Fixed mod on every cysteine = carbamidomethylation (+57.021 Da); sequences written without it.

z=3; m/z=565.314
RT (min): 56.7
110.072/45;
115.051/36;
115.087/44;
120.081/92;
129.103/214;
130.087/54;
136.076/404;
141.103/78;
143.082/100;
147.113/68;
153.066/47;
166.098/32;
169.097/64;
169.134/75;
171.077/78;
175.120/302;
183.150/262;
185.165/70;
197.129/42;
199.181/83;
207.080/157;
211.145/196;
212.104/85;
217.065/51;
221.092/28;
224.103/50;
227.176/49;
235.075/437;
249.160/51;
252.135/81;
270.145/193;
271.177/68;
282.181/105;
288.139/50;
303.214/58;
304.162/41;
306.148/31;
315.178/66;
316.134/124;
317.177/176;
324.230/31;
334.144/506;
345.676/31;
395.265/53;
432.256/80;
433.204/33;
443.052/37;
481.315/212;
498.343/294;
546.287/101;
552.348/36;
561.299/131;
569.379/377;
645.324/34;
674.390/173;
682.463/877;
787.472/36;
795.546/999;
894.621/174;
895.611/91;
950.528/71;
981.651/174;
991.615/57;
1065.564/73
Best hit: VPLYGVDYLIEERK
Probability correct: 0.90
Elemental formula: C79H124N18O23
Intensity explained: 17%
Backbone bonds with an ion: 9 of 13
Protein: Formate acetyltransferase (pflB, A0AAE6IX37)
Position in protein: 180-193
Stretches of unproven order: V1-P2, L3-V6
Ion assignments: {"129.103": "y1-H2O", "130.087": "y1-NH3", "136.076": "imm(Y)", "147.113": "y1", "169.134": "a2", "197.129": "b2", "303.214": "y2", "432.256": "y3", "561.299": "y4", "674.390": "y5", "787.472": "y6", "950.528": "y7", "1065.564": "y8"}
Another precursor seems to contribute: M(+15.99)SVILAPLIR (2+, m/z 564.85): y1 175.120, b2 235.075, b3 334.144, y4 498.343, y5 569.379, y6 682.463, y7 795.546, y9 981.651

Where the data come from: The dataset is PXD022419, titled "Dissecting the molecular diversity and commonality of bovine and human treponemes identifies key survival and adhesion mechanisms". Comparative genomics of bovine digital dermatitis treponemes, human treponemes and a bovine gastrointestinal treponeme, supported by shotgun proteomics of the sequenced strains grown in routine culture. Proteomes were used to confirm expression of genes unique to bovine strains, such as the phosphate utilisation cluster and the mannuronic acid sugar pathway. Sample conditions: material: cell pellet. The protease here was trypsin. Measured on Q Exactive.